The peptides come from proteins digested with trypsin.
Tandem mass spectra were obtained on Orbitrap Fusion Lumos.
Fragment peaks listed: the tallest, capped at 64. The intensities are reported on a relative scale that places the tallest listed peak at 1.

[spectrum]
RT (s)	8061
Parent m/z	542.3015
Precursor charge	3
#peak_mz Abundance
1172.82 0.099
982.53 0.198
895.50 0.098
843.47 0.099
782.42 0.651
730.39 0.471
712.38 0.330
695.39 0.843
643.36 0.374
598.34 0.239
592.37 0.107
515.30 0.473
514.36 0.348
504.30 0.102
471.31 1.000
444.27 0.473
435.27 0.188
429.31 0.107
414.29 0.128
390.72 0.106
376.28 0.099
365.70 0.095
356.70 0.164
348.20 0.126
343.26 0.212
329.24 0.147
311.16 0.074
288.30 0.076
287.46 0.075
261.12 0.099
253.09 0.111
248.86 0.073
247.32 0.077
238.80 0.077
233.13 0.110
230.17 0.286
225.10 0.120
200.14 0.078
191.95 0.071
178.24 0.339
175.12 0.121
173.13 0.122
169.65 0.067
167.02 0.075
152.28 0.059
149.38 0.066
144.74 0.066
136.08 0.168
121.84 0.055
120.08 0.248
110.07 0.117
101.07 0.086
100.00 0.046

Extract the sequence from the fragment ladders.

A neutral mass of 1623.883 Da follows from the precursor at m/z 542.3015 with charge 3+.

Series: y; read from: C-terminus; start: water plus a proton (19.018):
y1 175.12: +156.10 = R
y3 435.27: +260.15 = possibly F + L/I
y4 598.34: +163.07 = Y
y5 695.39: +97.05 = P
y6 782.42: +87.03 = S
y7 895.50: +113.08 = L/I
y8 982.53: +87.03 = S
Gap between the last y ion and the whole peptide (MH+): 642.36 = a gap, left open

Series: b; read from: N-terminus; start: a proton (1.007):
b1 329.24: +328.23 = V with the terminal +229.16
b2 444.27: +115.03 = possibly D
b3 515.30: +71.03 = A
b4 643.36: +128.06 = Q
b5 730.39: +87.03 = S
b6 843.47: +113.08 = L/I

Partial sequence: (+229.16)-V<gap 115.03>AQSLSPY<gap 260.15>R. L stands for leucine or isoleucine, which have the same mass.

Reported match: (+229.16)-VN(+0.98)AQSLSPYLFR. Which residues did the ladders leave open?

N(+0.98) accounts for the 115.03 gap (calc. 115.027).
LF accounts for the 260.15 gap (calc. 260.152).
Peptide mass: 1623.882 Da (calculated).

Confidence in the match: very strong, 99%
Fragment ions:
y1: 175.12
y3: 435.27
y4: 598.34
y5: 695.39
y5^2: 348.20
y6: 782.42
y7: 895.50
y8: 982.53
b1: 329.24
b2: 444.27
b3: 515.30
b4: 643.36
b5: 730.39
b6: 843.47
b5-18: 712.38
internal PY-28: 233.13
internal PY: 261.12
imm Q: 101.07
imm F: 120.08
imm Y: 136.08
tag ion: 230.17